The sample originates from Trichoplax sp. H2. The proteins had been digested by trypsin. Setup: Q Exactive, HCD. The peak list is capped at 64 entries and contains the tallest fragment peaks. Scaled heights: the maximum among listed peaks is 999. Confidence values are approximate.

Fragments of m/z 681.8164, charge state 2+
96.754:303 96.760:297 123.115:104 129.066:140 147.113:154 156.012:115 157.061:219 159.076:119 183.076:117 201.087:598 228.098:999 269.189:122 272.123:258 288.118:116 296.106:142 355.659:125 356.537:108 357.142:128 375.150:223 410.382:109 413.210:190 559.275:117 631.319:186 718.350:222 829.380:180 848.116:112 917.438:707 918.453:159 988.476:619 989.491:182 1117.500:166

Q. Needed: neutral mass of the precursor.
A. Multiplying (m/z − 1.00728) by 2 gives a neutral mass of 1361.618 Da.

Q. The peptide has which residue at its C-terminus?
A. K (lysine).

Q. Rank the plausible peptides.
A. SSAEAAQSAFHEK, probability 0.99

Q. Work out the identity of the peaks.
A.
m/z 228.098: b3-H2O
m/z 917.438: y8
m/z 988.476: y9
m/z 201.087: int(AE)
m/z 272.123: int(AEA)
m/z 375.150: b4
m/z 718.350: y6
m/z 157.061: b2-H2O
m/z 413.210: y3
m/z 631.319: y5
m/z 829.380: y7-NH3
m/z 147.113: y1
m/z 357.142: b4-H2O
m/z 159.076: int(SA)
m/z 559.275: y10++
m/z 183.076: int(AE-H2O)
m/z 288.118: int(SAE)

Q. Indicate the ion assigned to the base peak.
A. What appears at m/z 228.098 is b3-H2O, namely the first 3 residues (SSA), charge 1+ after loss of water.

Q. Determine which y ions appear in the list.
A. y1, y3, y5, y6, y8, y9 and y10.